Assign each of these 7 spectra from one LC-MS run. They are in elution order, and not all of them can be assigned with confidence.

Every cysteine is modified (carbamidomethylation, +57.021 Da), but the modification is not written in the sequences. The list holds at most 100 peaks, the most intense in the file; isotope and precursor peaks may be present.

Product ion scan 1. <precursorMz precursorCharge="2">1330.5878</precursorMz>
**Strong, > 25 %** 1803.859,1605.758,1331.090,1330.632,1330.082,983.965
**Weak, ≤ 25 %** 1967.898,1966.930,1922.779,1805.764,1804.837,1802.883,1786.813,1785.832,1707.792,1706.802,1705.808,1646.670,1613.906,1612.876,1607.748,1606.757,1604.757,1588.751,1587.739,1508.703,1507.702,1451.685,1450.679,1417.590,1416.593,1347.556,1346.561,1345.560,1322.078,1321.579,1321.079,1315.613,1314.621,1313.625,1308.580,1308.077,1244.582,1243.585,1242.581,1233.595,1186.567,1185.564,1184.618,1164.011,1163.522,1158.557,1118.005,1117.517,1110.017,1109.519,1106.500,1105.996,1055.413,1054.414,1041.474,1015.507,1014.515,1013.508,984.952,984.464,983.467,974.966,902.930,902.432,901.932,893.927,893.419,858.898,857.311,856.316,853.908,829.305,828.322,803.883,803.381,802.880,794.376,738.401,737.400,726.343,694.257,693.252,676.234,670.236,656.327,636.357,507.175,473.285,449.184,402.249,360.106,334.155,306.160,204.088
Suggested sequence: WFDEDYPTPGHAGGDFETYANIR isolated at M+2
Posterior probability: 0.99
Molecular formula: C121H160N30O39
Calculated monoisotopic mass: 2657.1459 Da
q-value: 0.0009
From protein: Mucin 5AC, oligomeric mucus/gel-forming (A0A9L0SP35)
Labelled peaks: [(402.249, "y3"), (473.285, "y4"), (636.357, "y5"), (737.400, "y6"), (1013.508, "y8"), (1185.564, "y10"), (1242.581, "y11"), (1313.625, "y12"), (1450.679, "y13"), (1507.702, "y14"), (1604.757, "y15"), (802.880, "y15 2+"), (1705.808, "y16"), (1802.883, "y17"), (901.932, "y17 2+"), (983.467, "y18 2+"), (334.155, "b2"), (449.184, "b3"), (693.252, "b5"), (856.316, "b6"), (1054.414, "b8"), (1345.560, "b11"), (1416.593, "b12"), (1587.739, "y15-NH3"), (794.376, "y15-NH3 2+"), (1785.832, "y17-NH3"), (893.419, "y17-NH3 2+"), (974.966, "y18-NH3 2+"), (306.160, "a2"), (828.322, "a6"), (1321.079, "parent-NH3 2+"), (360.106, "int. DED"), (507.175, "int. FDED"), (694.257, "b5 isotope"), (738.401, "y6 isotope"), (803.381, "y15 2+ isotope"), (803.883, "y15 2+ 2nd isotope"), (893.927, "y17-NH3 2+ isotope"), (902.432, "y17 2+ isotope"), (902.930, "y17 2+ 2nd isotope"), (983.965, "y18 2+ isotope"), (984.464, "y18 2+ 2nd isotope"), (1014.515, "y8 isotope"), (1055.413, "b8 isotope"), (1186.567, "y10 isotope"), (1243.585, "y11 isotope"), (1244.582, "y11 2nd isotope"), (1314.621, "y12 isotope"), (1321.579, "parent-NH3 2+ isotope"), (1322.078, "parent-NH3 2+ 2nd isotope"), (1346.561, "b11 isotope"), (1347.556, "b11 2nd isotope"), (1417.590, "b12 isotope"), (1451.685, "y13 isotope"), (1508.703, "y14 isotope"), (1588.751, "y15-NH3 isotope"), (1605.758, "y15 isotope"), (1606.757, "y15 2nd isotope"), (1607.748, "y15 3rd isotope"), (1706.802, "y16 isotope"), (1707.792, "y16 2nd isotope")]

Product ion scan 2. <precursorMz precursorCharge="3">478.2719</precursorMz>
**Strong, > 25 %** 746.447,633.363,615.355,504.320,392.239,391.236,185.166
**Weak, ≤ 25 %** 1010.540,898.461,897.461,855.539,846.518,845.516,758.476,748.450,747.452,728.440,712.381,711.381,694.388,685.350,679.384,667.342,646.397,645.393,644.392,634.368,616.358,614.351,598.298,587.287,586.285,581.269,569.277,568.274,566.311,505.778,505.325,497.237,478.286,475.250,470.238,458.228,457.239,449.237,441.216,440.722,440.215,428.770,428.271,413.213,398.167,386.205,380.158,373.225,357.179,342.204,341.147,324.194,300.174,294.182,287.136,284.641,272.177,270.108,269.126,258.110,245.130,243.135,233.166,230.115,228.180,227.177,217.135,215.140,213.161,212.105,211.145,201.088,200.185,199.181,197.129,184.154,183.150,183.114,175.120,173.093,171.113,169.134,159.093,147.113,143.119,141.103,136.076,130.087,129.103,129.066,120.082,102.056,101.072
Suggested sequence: VAEGTQVIELPFK isolated at M+2
Posterior probability: 0.99
Molecular formula: C66H107N15O20
Calculated monoisotopic mass: 1429.7817 Da
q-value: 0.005
From protein: Antithrombin-III (SERPINC1, A0A9L0S3J2)
Labelled peaks: [(147.113, "y1"), (294.182, "y2"), (391.236, "y3"), (504.320, "y4"), (633.363, "y5"), (746.447, "y6"), (845.516, "y7"), (171.113, "b2"), (357.179, "b4"), (458.228, "b5"), (586.285, "b6"), (685.350, "b7"), (129.103, "y1-H2O"), (130.087, "y1-NH3"), (373.225, "y3-H2O"), (615.355, "y5-H2O"), (728.440, "y6-H2O"), (440.215, "b5-H2O"), (568.274, "b6-H2O"), (667.342, "b7-H2O"), (143.119, "a2"), (258.110, "int. AEG"), (269.126, "int. GTQ-H2O"), (287.136, "int. GTQ"), (324.194, "int. VIE-H2O"), (342.204, "int. VIE"), (386.205, "int. GTQV"), (101.072, "immonium Q"), (102.056, "immonium E"), (120.082, "immonium F"), (392.239, "y3 isotope"), (441.216, "b5-H2O isotope"), (505.325, "y4 isotope"), (569.277, "b6-H2O isotope"), (587.287, "b6 isotope"), (616.358, "y5-H2O isotope"), (634.368, "y5 isotope"), (747.452, "y6 isotope"), (748.450, "y6 2nd isotope"), (846.518, "y7 isotope")]

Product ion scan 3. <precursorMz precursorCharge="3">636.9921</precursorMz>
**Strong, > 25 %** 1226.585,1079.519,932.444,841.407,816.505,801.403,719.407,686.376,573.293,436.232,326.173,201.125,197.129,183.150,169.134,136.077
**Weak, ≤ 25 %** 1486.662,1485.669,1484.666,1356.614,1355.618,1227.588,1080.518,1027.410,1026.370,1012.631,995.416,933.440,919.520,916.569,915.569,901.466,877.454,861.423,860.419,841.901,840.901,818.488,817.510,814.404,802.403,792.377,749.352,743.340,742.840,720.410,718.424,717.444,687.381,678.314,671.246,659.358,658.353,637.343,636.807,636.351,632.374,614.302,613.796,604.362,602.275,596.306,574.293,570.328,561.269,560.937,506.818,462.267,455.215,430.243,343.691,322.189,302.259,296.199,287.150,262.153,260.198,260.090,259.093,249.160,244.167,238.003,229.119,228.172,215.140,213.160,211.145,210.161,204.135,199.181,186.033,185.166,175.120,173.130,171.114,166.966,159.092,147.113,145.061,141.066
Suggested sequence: KVPVEEFFMDLHNFR isolated at M+1
Posterior probability: 0.99
Molecular formula: C89H130N22O23S
Calculated monoisotopic mass: 1906.9400 Da
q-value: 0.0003
From protein: Protein diaphanous homolog 1 (DIAPH1, F6Y6I7)
Labelled peaks: [(175.120, "y1"), (322.189, "y2"), (436.232, "y3"), (573.293, "y4"), (287.150, "y4 2+"), (686.376, "y5"), (343.691, "y5 2+"), (801.403, "y6"), (932.444, "y7"), (1079.519, "y8"), (1226.585, "y9"), (613.796, "y9 2+"), (1355.618, "y10"), (678.314, "y10 2+"), (1484.666, "y11"), (742.840, "y11 2+"), (792.377, "y12 2+"), (840.901, "y13 2+"), (560.937, "y13 3+"), (228.172, "b2"), (210.161, "b2-H2O"), (211.145, "b2-NH3"), (204.135, "b4-NH3 2+"), (296.199, "int. VPV"), (326.173, "int. PVE"), (455.215, "int. PVEE"), (749.352, "int. PVEEFF"), (561.269, "y13 3+ isotope"), (574.293, "y4 isotope"), (614.302, "y9 2+ isotope"), (687.381, "y5 isotope"), (743.340, "y11 2+ isotope"), (802.403, "y6 isotope"), (841.407, "y13 2+ isotope"), (841.901, "y13 2+ 2nd isotope"), (933.440, "y7 isotope"), (1080.518, "y8 isotope"), (1227.588, "y9 isotope"), (1356.614, "y10 isotope"), (1485.669, "y11 isotope"), (1486.662, "y11 2nd isotope")]

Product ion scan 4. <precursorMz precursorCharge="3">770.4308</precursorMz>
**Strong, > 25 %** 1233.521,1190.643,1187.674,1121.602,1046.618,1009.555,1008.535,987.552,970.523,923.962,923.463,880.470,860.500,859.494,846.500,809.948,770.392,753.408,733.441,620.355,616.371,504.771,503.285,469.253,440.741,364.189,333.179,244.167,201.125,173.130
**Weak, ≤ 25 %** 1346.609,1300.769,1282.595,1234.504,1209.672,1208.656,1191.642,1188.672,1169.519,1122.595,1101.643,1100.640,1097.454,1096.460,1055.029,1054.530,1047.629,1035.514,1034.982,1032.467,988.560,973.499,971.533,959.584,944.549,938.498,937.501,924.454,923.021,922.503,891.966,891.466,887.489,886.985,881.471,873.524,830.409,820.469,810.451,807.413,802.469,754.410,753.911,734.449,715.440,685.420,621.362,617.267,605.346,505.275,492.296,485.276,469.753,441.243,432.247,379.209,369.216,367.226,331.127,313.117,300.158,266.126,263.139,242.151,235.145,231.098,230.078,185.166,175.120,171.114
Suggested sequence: HQILQLM(ox)GALSLQGSVLAVGEK isolated at M+1
Posterior probability: 0.99
Molecular formula: C101H174N28O31S
Calculated monoisotopic mass: 2307.2621 Da
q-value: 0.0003
From protein: Pulmonary surfactant-associated protein A (SFTPA1, F7AUX9)
Labelled peaks: [(333.179, "y3"), (432.247, "y4"), (503.285, "y5"), (616.371, "y6"), (715.440, "y7"), (802.469, "y8"), (859.494, "y9"), (987.552, "y10"), (1100.640, "y11"), (1187.674, "y12"), (1300.769, "y13"), (266.126, "b2"), (379.209, "b3"), (492.296, "b4"), (620.355, "b5"), (733.441, "b6"), (367.226, "b6 2+"), (880.470, "b7"), (440.741, "b7 2+"), (937.501, "b8"), (469.253, "b8 2+"), (1008.535, "b9"), (504.771, "b9 2+"), (1208.656, "b11"), (485.276, "y5-H2O"), (970.523, "y10-NH3"), (1190.643, "b11-H2O"), (171.114, "int. AV"), (173.130, "int. LS-CO"), (201.125, "int. LS"), (242.151, "int. QI"), (441.243, "b7 2+ isotope"), (469.753, "b8 2+ isotope"), (505.275, "b9 2+ isotope"), (621.362, "b5 isotope"), (734.449, "b6 isotope"), (860.500, "y9 isotope"), (881.471, "b7 isotope"), (938.498, "b8 isotope"), (971.533, "y10-NH3 isotope"), (988.560, "y10 isotope"), (1101.643, "y11 isotope"), (1188.672, "y12 isotope"), (1191.642, "b11-H2O isotope")]

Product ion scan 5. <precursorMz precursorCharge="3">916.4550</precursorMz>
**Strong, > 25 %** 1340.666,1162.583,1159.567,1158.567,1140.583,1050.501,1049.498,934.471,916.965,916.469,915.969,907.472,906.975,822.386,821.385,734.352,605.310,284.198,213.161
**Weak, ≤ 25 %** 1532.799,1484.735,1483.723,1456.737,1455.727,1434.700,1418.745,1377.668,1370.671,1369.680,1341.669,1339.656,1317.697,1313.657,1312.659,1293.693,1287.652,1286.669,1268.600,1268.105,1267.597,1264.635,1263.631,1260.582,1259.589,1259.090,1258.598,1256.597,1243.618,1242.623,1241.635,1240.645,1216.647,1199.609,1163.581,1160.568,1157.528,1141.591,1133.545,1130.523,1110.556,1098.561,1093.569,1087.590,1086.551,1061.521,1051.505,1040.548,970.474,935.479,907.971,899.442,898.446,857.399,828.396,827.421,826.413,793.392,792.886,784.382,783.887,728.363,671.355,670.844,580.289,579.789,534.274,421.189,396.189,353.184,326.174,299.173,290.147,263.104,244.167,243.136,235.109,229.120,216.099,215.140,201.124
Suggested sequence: IVALEVDHYSNAGNTLDLSEAIMDR isolated at M+1
Posterior probability: 0.99
Molecular formula: C117H188N32O42S
Calculated monoisotopic mass: 2745.3280 Da
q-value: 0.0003
From protein: Xanthine dehydrogenase/oxidase (LOC100054601, A0A3Q2H3V8)
Labelled peaks: [(290.147, "y2"), (421.189, "y3"), (534.274, "y4"), (605.310, "y5"), (734.352, "y6"), (821.385, "y7"), (934.471, "y8"), (1049.498, "y9"), (1162.583, "y10"), (1263.631, "y11"), (1377.668, "y12"), (1434.700, "y13"), (1267.597, "y23 2+"), (213.161, "b2"), (284.198, "b3"), (1040.548, "b9"), (1241.635, "b11"), (1312.659, "b12"), (1369.680, "b13"), (1483.723, "b14"), (792.886, "b15 2+"), (1258.598, "y23-H2O 2+"), (783.887, "b15-H2O 2+"), (784.382, "b15-NH3 2+"), (1455.727, "a14"), (201.124, "int. LS"), (215.140, "int. TL"), (216.099, "int. NT"), (229.120, "int. EV"), (243.136, "int. LE"), (793.392, "b15 2+ isotope"), (822.386, "y7 isotope"), (935.479, "y8 isotope"), (1050.501, "y9 isotope"), (1051.505, "y9 2nd isotope"), (1163.581, "y10 isotope"), (1259.090, "y23-H2O 2+ isotope"), (1259.589, "y23-H2O 2+ 2nd isotope"), (1264.635, "y11 isotope"), (1268.105, "y23 2+ isotope"), (1268.600, "y23 2+ 2nd isotope"), (1313.657, "b12 isotope"), (1370.671, "b13 isotope"), (1456.737, "a14 isotope"), (1484.735, "b14 isotope")]

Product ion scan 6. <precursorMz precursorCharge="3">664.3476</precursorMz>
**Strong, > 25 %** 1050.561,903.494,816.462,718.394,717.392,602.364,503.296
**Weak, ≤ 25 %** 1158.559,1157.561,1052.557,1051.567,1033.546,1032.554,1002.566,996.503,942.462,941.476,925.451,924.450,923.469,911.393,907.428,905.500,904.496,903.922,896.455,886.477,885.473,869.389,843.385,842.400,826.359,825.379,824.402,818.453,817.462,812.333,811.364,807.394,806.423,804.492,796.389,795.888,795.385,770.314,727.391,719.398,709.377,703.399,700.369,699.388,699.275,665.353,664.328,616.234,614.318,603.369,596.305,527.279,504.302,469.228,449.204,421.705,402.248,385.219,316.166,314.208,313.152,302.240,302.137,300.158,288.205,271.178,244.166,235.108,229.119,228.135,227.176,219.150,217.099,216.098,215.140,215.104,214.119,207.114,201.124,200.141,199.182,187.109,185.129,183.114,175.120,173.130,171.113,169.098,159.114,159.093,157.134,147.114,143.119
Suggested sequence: ILSQNN(deam)NGVFSVDVTNLR
Posterior probability: 0.60
Close rivals: ILSQNNN(deam)GVFSVDVTNLR - 0.30; ILSQN(deam)NNGVFSVDVTNLR - 0.10
From protein: Polymeric immunoglobulin receptor (PIGR, A0A9L0T780)
Labelled peaks (first sequence): [(175.120, "y1"), (288.205, "y2"), (402.248, "y3"), (503.296, "y4"), (602.364, "y5"), (717.392, "y6"), (816.462, "y7"), (903.494, "y8"), (1050.561, "y9"), (227.176, "b2"), (314.208, "b3"), (842.400, "b8"), (941.476, "b9"), (271.178, "y2-NH3"), (385.219, "y3-NH3"), (699.388, "y6-H2O"), (700.369, "y6-NH3"), (885.473, "y8-H2O"), (1032.554, "y9-H2O"), (824.402, "b8-H2O"), (825.379, "b8-NH3"), (923.469, "b9-H2O"), (924.450, "b9-NH3"), (1157.561, "b11-H2O"), (199.182, "a2"), (159.114, "int. SV-CO"), (169.098, "int. SV-H2O"), (173.130, "int. LS-CO"), (183.114, "int. LS-H2O"), (187.109, "int. SV"), (200.141, "int. NL-CO"), (201.124, "int. LS"), (207.114, "int. FS-CO"), (215.104, "int. VD"), (216.098, "int. SQ"), (217.099, "int. FS-H2O"), (228.135, "int. NL"), (235.108, "int. FS"), (302.137, "int. SVD"), (449.204, "int. FSVD"), (504.302, "y4 isotope"), (603.369, "y5 isotope"), (718.394, "y6 isotope"), (719.398, "y6 2nd isotope"), (817.462, "y7 isotope"), (886.477, "y8-H2O isotope"), (904.496, "y8 isotope"), (905.500, "y8 2nd isotope"), (925.451, "b9-NH3 isotope"), (1051.567, "y9 isotope"), (1158.559, "b11-H2O isotope")]

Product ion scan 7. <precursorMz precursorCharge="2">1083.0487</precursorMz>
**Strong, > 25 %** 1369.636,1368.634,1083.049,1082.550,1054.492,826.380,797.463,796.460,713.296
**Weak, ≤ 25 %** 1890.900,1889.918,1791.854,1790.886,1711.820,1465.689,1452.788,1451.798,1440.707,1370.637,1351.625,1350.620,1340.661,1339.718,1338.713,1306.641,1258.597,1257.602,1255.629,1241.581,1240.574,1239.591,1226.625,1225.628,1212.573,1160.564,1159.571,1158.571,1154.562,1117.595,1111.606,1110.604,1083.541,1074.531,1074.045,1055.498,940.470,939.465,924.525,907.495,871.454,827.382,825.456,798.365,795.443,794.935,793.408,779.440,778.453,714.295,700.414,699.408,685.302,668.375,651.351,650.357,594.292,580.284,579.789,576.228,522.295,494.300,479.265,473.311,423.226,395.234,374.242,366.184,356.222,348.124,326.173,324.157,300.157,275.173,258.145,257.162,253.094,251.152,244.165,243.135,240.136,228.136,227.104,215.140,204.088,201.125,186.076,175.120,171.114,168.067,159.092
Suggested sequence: TMDIDHILDWQPPEVVQK isolated at M+1
Posterior probability: 0.99
Molecular formula: C97H150N24O30S
Calculated monoisotopic mass: 2163.0670 Da
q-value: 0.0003
From protein: SEC14 like lipid binding 3 (SEC14L3, A0A3Q2KSD9)
Labelled peaks: [(275.173, "y2"), (374.242, "y3"), (473.311, "y4"), (699.408, "y6"), (796.460, "y7"), (924.525, "y8"), (1110.604, "y9"), (1225.628, "y10"), (1338.713, "y11"), (1451.798, "y12"), (794.935, "y13 2+"), (348.124, "b3"), (713.296, "b6"), (826.380, "b7"), (939.465, "b8"), (1054.492, "b9"), (1240.574, "b10"), (1368.634, "b11"), (1465.689, "b12"), (1889.918, "b16"), (257.162, "y2-H2O"), (258.145, "y2-NH3"), (778.453, "y7-H2O"), (779.440, "y7-NH3"), (907.495, "y8-NH3"), (1350.620, "b11-H2O"), (685.302, "a6"), (1212.573, "a10"), (1082.550, "parent 2+"), (227.104, "int. PE"), (228.136, "int. VQ"), (251.152, "int. HI"), (253.094, "int. DH"), (324.157, "int. PPE"), (326.173, "int. PEV"), (423.226, "int. PPEV"), (479.265, "int. IDHI"), (522.295, "int. PPEVV"), (650.357, "int. PPEVVQ"), (159.092, "immonium W"), (700.414, "y6 isotope"), (714.295, "b6 isotope"), (795.443, "y13 2+ isotope"), (797.463, "y7 isotope"), (827.382, "b7 isotope"), (940.470, "b8 isotope"), (1055.498, "b9 isotope"), (1083.049, "parent 2+ isotope"), (1111.606, "y9 isotope"), (1226.625, "y10 isotope"), (1241.581, "b10 isotope"), (1339.718, "y11 isotope"), (1351.625, "b11-H2O isotope"), (1369.636, "b11 isotope"), (1370.637, "b11 2nd isotope")]

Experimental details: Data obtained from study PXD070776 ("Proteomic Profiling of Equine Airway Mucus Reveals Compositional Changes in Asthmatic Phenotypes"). Organism of origin: Equus caballus. Sample details: material: airway mucus from bronchoalveolar lavage fluid; extract: Alcian Blue precipitated mucus pellet, FASP tryptic digest. Proteolytic enzyme: trypsin. The instrument was Q Exactive HF, and the fragmentation method was HCD.